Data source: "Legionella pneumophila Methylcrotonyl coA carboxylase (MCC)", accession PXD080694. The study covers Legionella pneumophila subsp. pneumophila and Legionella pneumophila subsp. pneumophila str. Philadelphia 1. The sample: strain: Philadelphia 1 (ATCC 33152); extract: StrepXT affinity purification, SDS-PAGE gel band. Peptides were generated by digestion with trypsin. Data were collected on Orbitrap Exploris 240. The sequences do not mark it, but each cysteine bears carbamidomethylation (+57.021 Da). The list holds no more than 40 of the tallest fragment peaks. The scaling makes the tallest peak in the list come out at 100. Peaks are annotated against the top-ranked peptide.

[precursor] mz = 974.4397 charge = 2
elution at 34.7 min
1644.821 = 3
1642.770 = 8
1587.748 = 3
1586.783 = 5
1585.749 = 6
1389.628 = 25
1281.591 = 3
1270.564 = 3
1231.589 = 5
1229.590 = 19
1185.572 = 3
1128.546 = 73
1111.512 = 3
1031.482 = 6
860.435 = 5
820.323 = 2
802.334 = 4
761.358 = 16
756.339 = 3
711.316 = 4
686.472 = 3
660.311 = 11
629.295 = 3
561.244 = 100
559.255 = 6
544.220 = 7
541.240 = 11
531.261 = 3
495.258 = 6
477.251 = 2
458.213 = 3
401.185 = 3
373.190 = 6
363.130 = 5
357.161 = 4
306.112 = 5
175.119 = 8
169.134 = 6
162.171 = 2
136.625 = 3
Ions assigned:
| m/z | ion |
|---|---|
| 175.12 | y1 +R |
| 561.24 | y4 +PCE |
| 660.31 | y5 +V |
| 761.36 | y6 +T |
| 860.44 | y7 +V |
| 1031.48 | y9 +GN |
| 1128.55 | y10 +P |
| 1229.59 | y11 +T |
| 1389.63 | y12 +C |
| 1585.75 | y14 +PV |
| 1642.77 | y15 +G |
| 306.11 | b3 +GTM(+15.99) |
| 363.13 | b4 +G |
| 559.26 | b6 +PV |
| 820.32 | b8 +CT |
| 544.22 | y4-NH3 |
| 1111.51 | y10-NH3 |
| 495.26 | b6-CH4SO |
| 541.24 | b6-H2O |
| 756.34 | b8-CH4SO |
| 802.33 | b8-H2O |
| 1270.56 | b13-H2O |
| 531.26 | a6 |
| 357.16 | internal PVC |
| 401.19 | internal M(+15.99)GPV |
Call: GTM(+15.99)GPVCTPGNVTVPCER
ID confidence: 0.99
Modifications: oxidation on M3
Monoisotopic mass: 1946.8649 Da
Bond coverage: 11 of 17
Observed mass: 1946.865 Da
Peptide ends: one end was not made by the enzyme